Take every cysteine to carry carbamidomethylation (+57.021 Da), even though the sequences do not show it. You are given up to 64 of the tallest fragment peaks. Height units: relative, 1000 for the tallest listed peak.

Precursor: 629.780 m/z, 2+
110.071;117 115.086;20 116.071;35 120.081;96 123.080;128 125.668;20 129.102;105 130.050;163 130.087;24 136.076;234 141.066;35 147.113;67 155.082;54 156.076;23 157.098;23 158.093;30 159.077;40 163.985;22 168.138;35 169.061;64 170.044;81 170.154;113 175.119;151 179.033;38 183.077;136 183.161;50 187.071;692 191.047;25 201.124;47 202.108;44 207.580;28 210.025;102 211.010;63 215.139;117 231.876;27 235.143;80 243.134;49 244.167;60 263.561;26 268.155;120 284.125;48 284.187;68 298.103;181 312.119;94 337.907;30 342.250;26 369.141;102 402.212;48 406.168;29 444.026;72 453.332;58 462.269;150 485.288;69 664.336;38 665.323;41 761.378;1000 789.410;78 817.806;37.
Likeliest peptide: [-17.0265]-QAEGEPSDSSIR
How sure: secure, 99%
Competing matches: none
Monoisotopic mass: 1257.5473 Da; Backbone bonds with an ion: 7 of 11; Protein: Ferredoxin--NADP reductase (Synpcc7942_0978, Q31PL1); Protein positions: 29-40; Taxon: Synechococcus elongatus
Ion assignments: 155.082 = a2, 158.093 = y1-NH3, 175.119 = y1, 183.077 = b2, 284.125 = a3, 312.119 = b3, 369.141 = b4, 462.269 = y4, 664.336 = y6, 761.378 = y7

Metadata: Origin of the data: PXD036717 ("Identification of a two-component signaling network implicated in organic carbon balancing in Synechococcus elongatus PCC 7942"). The sample under study is from Synechococcus elongatus PCC 7942 = FACHB-805. Sample details: strain: PCC 7942; material: cells; genotype: sucrose export strain (CscB-SPS); extract: streptavidin-enriched biotinylated proteins; comparison: ManS-APEX2 bait versus parent strain without fusion. Protease: trypsin. Instrument | Q Exactive. Fragment peaks have been charge-reduced to 1+ wherever their charge could be determined.